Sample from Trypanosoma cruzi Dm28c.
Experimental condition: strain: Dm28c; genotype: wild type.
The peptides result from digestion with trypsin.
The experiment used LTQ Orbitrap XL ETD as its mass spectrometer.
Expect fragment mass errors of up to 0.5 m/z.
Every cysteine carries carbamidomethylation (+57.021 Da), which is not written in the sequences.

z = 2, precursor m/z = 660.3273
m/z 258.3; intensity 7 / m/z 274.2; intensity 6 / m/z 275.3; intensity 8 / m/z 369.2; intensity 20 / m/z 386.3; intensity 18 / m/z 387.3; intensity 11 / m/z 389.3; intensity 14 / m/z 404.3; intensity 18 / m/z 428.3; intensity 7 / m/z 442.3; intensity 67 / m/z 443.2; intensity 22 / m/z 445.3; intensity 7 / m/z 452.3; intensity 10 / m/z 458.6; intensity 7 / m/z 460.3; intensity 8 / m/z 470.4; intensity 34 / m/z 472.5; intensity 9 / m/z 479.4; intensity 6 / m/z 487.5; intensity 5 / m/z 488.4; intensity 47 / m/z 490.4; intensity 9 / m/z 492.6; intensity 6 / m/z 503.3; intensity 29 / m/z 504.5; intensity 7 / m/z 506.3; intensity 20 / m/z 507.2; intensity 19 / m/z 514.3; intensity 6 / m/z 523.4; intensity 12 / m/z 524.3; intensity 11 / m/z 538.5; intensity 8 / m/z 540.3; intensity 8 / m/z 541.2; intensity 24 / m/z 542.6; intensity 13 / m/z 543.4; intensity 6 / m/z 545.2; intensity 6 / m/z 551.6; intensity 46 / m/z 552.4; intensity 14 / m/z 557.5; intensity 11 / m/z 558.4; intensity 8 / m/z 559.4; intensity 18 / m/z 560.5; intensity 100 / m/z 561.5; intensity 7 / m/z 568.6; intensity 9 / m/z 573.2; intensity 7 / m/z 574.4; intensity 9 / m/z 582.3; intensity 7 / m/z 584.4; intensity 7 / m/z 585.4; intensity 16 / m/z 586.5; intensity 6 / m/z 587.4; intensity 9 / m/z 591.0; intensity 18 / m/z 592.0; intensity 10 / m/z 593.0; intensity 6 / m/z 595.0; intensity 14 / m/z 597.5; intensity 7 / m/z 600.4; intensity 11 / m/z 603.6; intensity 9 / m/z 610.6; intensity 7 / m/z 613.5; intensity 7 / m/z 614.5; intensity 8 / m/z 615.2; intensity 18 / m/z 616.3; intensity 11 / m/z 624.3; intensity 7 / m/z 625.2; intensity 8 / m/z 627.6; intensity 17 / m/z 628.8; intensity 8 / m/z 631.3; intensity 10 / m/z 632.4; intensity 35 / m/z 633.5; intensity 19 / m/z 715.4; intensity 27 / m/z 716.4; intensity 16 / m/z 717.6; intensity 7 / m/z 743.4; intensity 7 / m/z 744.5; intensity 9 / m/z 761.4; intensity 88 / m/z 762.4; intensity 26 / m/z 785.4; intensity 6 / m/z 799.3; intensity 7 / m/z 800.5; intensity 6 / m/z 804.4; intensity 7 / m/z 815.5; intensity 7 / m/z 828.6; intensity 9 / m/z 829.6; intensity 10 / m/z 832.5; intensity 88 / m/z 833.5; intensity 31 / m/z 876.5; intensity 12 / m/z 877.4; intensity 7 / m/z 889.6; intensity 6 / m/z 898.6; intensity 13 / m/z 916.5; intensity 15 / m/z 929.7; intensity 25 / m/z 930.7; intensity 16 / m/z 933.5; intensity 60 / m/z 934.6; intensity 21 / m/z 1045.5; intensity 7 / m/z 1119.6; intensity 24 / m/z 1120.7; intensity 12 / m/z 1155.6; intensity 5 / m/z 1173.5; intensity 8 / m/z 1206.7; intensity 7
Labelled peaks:
| m/z | ion |
|---|---|
| 275.3 | y2 |
| 404.3 | y3 |
| 503.3 | y4 |
| 632.4 | y5 |
| 761.4 | y6 |
| 832.5 | y7 |
| 933.5 | y8 |
| 1119.6 | y9 |
| 560.5 | y9 2+ |
| 1206.7 | y10 |
| 488.4 | b4 |
| 559.4 | b5 |
| 916.5 | b8 |
| 1045.5 | b9 |
| 1173.5 | b10 |
| 386.3 | y3-H2O |
| 614.5 | y5-H2O |
| 743.4 | y6-H2O |
| 815.5 | y7-NH3 |
| 369.2 | b3-H2O |
| 470.4 | b4-H2O |
| 541.2 | b5-H2O |
| 799.3 | b7-H2O |
| 1155.6 | b10-H2O |
| 460.3 | a4 |
| 504.5 | y4 isotope |
| 633.5 | y5 isotope |
| 762.4 | y6 isotope |
| 833.5 | y7 isotope |
| 934.6 | y8 isotope |
| 1120.7 | y9 isotope |
Best match: LSWTAEEVEQK, probability 99%
Modifications: none | Elemental formula: C58H90N14O21 | Theoretical neutral mass: 1318.6405 Da | Mass error: -0.3 ppm | Intensity explained: 50% | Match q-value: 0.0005 | Taxon: Trypanosoma cruzi | Residues the ladder does not order: none